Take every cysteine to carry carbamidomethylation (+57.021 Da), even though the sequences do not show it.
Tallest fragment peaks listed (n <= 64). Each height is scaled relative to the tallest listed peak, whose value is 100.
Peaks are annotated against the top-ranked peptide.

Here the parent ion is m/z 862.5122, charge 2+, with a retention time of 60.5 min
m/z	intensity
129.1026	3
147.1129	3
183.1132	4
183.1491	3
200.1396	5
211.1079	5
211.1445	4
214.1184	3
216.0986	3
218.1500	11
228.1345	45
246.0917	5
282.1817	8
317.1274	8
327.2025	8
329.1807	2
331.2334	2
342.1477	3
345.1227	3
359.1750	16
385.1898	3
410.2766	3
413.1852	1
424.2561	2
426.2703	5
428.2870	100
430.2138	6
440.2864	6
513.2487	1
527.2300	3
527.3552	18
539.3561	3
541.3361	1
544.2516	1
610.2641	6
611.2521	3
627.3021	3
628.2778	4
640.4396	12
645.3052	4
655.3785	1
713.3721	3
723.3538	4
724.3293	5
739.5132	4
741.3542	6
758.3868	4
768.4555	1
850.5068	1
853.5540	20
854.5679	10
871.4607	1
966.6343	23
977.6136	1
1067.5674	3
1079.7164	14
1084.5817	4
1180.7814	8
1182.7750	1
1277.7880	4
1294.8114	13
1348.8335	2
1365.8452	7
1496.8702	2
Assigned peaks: 129.1026 -> y1-H2O; 147.1129 -> y1; 183.1491 -> PL-CO internal; 200.1396 -> a2; 211.1079 -> b2-NH3; 211.1445 -> PL internal; 214.1184 -> NV internal; 216.0986 -> NT internal; 218.1500 -> y2; 228.1345 -> b2; 246.0917 -> NM internal; 282.1817 -> PLA internal; 317.1274 -> NMA internal; 327.2025 -> INV internal; 329.1807 -> NTL internal; 331.2334 -> y3; 342.1477 -> b3-NH3; 359.1750 -> b3; 410.2766 -> y4-H2O; 413.1852 -> b4-NH3; 426.2703 -> NVIV internal; 428.2870 -> y4; 430.2138 -> b4; 440.2864 -> LINV internal; 527.2300 -> b5-NH3; 527.3552 -> y5; 544.2516 -> b5; 628.2778 -> b6-NH3; 640.4396 -> y6; 645.3052 -> b6; 739.5132 -> y7; 741.3542 -> b7-NH3; 758.3868 -> b7; 853.5540 -> y8; 966.6343 -> y9; 1079.7164 -> y10; 1084.5817 -> b10; 1277.7880 -> y12-NH3; 1294.8114 -> y12; 1365.8452 -> y13
Plausible peptides:
#1 LNMANTLINVIVPLAK (secure, 99%)
Elemental formula: C78H138N20O21S | Calculated monoisotopic mass: 1723.0066 Da | Mass error: +1.9 ppm | Explained intensity: 84% | Cleavages seen: 14 of 15 | Measured neutral mass: 1723.010 Da

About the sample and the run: The sample comes from Homo sapiens. Digestion protease: trypsin. Peptides were fragmented with HCD.